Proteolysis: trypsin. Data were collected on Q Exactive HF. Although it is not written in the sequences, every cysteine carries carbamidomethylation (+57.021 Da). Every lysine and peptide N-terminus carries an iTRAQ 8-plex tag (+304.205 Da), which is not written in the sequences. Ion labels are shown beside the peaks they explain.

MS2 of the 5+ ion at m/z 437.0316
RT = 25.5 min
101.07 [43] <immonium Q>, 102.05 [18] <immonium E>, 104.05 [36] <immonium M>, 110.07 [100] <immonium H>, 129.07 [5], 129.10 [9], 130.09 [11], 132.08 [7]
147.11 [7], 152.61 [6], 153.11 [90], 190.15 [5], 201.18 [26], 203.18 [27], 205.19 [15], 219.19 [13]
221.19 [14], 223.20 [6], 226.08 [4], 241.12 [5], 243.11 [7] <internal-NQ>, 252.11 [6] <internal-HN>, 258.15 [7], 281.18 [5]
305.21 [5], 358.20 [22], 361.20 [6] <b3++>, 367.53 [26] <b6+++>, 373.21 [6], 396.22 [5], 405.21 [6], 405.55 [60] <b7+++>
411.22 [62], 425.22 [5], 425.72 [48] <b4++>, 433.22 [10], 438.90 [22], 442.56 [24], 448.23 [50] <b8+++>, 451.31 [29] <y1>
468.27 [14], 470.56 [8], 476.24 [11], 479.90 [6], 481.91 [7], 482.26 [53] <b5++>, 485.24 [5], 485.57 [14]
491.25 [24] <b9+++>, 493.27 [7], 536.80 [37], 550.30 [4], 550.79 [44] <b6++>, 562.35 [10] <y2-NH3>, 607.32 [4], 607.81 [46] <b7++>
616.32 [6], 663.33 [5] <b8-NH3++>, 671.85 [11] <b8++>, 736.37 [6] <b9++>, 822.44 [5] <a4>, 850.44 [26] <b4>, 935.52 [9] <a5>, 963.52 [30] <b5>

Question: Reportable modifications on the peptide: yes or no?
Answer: The answer is no.

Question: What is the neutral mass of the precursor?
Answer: It comes to 2180.122 Da, via (m/z − 1.00728) × 5.

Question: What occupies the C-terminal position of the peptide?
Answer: Lysine [K].

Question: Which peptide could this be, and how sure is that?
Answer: RMEELHNQEMQK [99%]

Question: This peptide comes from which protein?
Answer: Splicing factor proline and glutamine rich (SFPQ, A0A452FS13), residues 552 to 563 (not unique: other genes encoding it, 1).

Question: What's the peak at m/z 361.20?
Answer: m/z 361.20 is assigned as b3++, that is, the first 3 residues (RME), charge 2+.

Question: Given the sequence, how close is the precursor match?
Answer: Since the calculated m/z is 437.0331, the error works out to -3.5 ppm.